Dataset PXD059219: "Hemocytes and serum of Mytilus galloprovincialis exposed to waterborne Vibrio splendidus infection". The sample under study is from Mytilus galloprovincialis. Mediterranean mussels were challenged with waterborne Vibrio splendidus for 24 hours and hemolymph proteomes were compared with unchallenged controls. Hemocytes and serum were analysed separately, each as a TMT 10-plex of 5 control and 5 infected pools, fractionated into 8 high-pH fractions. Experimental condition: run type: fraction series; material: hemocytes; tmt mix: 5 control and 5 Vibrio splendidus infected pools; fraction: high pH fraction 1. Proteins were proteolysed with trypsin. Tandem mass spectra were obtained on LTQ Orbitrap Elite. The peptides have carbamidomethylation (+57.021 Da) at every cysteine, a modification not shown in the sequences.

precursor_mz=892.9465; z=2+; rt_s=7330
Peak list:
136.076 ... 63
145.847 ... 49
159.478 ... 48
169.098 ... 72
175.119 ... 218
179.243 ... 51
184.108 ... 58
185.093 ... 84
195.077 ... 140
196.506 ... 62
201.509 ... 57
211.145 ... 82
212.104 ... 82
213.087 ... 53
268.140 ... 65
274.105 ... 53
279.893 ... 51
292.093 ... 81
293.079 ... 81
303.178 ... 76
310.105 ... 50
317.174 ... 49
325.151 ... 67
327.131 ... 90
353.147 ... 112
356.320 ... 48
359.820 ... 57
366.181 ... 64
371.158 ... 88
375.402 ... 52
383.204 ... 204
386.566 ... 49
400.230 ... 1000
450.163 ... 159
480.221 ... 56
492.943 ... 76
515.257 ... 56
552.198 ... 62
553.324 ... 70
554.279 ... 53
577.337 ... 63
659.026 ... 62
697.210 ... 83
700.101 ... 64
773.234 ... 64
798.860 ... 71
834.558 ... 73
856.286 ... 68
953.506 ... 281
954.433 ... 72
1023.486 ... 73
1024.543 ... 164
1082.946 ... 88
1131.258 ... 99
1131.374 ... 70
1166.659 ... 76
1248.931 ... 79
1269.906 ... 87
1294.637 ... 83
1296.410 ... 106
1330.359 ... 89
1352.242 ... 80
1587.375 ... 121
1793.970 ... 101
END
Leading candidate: NPDGTYIAPLIDDPQR 99%
Formula: C78H121N21O27
Theoretical neutral mass: 1783.8741 Da
Backbone bonds with an ion: 8 of 15
Assigned peaks: Y immonium = 136.076; y_1 = 175.119; a_2 = 184.108; b_2-NH3 = 195.077; b_2 = 212.104; int(DGT) = 274.105; y_2 = 303.178; b_3-NH3 = 310.105; b_3 = 327.131; int(PDGT) = 371.158; y_3-NH3 = 383.204; y_3 = 400.230; y_4 = 515.257; int(PLIDD) = 554.279; y_8 = 953.506; y_9 = 1024.543